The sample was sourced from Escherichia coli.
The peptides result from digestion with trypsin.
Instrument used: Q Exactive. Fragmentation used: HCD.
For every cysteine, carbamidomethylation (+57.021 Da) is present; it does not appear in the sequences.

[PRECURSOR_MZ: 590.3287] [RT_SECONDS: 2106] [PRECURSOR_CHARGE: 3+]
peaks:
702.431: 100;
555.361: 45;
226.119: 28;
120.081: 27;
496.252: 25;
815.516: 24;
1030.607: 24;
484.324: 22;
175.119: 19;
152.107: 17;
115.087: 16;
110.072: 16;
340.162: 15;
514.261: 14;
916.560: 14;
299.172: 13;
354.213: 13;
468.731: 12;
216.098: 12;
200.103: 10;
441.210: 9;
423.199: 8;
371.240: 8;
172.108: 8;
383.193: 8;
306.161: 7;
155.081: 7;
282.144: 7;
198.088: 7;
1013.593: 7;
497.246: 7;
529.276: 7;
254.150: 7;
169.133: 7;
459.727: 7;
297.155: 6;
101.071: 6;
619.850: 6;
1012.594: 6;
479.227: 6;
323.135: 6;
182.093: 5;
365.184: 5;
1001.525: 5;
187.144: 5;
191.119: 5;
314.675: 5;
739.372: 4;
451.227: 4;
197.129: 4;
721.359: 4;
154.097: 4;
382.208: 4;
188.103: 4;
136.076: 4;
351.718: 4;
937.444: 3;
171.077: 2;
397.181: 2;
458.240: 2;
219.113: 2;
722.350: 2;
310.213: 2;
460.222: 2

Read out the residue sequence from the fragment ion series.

Precursor: m/z 590.3287; charge: 3+; neutral mass: 1767.964 Da.

Reading from the C-terminal end, the y series starts at water plus a proton (19.018):
y1 175.119: +156.101 = R
y ion 371.240: +196.121 = possibly P + V
y ion 484.324: +113.084 = L/I
y ion 555.361: +71.037 = A
y ion 702.431: +147.070 = F
y ion 815.516: +113.085 = L/I
y ion 916.560: +101.044 = T
y ion 1030.607: +114.047 = N
Last y ion to MH+: 738.36 = a stretch that the mass alone does not identify

From the N-terminus, the b series, with one proton (1.007) as its origin:
b2 200.103: +199.096 = possibly A + Q
b3 299.172: +99.069 = V
b5 514.261: +215.089 = possibly N + T, or Q + S
b7 739.372: +225.111 = possibly P + Q

What the steps support is (199.096 Da)V(215.089 Da)(225.111 Da)NTLFAL(196.121 Da)R; they leave the rest open. I and L are not distinguished.

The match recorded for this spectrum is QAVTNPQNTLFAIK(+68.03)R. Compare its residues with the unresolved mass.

- QA: calculated 199.096, observed 199.096
- TN: calculated 215.091, observed 215.089
- PQ: calculated 225.111, observed 225.111
- K(+68.03): calculated 196.121, observed 196.121
Whole peptide: calculated 1767.963 Da, measured 1767.964.

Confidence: firm, 99%
Peaks accounted for:
101.07	a1
120.08	Imm-F
172.11	a2
175.12	y1
182.09	b2-H2O
188.10	TN-CO internal
191.12	FA-CO internal
198.09	TN-H2O internal
200.10	b2
216.10	TN internal
219.11	FA internal
226.12	PQ internal
282.14	b3-NH3
299.17	b3
310.21	IK(+68.03) internal
340.16	NPQ internal
351.72	y5++
354.21	y2-NH3
371.24	y2
382.21	b4-H2O
383.19	b4-NH3
441.21	TNPQ internal
484.32	y3
496.25	b5-H2O
514.26	b5
555.36	y4
619.85	y10-NH3++
702.43	y5
721.36	b7-H2O
722.35	b7-NH3
739.37	b7
815.52	y6
916.56	y7
937.44	b9-NH3
1012.59	y8-H2O
1013.59	y8-H2O iso1
1030.61	y8